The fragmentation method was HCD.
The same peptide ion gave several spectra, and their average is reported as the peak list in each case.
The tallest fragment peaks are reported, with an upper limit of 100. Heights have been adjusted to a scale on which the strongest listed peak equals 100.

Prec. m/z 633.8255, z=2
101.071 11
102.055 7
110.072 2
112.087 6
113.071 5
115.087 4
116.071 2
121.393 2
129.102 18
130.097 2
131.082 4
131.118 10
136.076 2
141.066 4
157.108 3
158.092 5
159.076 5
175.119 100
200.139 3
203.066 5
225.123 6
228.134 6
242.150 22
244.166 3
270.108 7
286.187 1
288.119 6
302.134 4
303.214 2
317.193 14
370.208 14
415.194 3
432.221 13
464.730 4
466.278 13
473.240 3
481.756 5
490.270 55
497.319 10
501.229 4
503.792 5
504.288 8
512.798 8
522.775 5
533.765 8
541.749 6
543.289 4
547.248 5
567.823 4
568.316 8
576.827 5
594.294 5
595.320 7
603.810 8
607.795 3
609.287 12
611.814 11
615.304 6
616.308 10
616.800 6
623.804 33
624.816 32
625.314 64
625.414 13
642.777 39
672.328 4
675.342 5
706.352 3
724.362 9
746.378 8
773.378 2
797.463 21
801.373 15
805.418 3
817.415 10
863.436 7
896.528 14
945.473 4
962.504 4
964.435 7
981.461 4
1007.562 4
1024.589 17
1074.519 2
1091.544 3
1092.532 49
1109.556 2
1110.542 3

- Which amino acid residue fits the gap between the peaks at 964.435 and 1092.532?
  Difference 128.097, in line with lysine (K) (residue mass 128.095).

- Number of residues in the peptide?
  It has 10 residues.

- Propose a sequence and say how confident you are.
  1. GTEVREEYKR (secure, 99%)

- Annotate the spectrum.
  immonium E (102.06) | immonium R-NH3 (112.09) | a2+ (131.08) | immonium Y (136.08) | b2-H2O+ (141.07) | y1-H2O+ (157.11) | y1-NH3+ (158.09) | b2+ (159.08) | y1+ (175.12) | b3-H2O+ (270.11) | y2-NH3+ (286.19) | b3+ (288.12) | y2+ (303.21) | int(REE) (415.19) | y6-NH3++ (432.22) | y3+ (466.28) | y7-NH3++ (481.76) | y7++ (490.27) | b5+ (543.29) | y4+ (595.32) | precursor-H2O++ (624.82) | precursor-NH3++ (625.31) | b6+ (672.33) | y5-H2O+ (706.35) | y5+ (724.36) | a7+ (773.38) | b7+ (801.37) | y6-NH3+ (863.44) | y7-NH3+ (962.50) | b8+ (964.44) | b9-H2O+ (1074.52) | y8-NH3+ (1091.54) | b9+ (1092.53)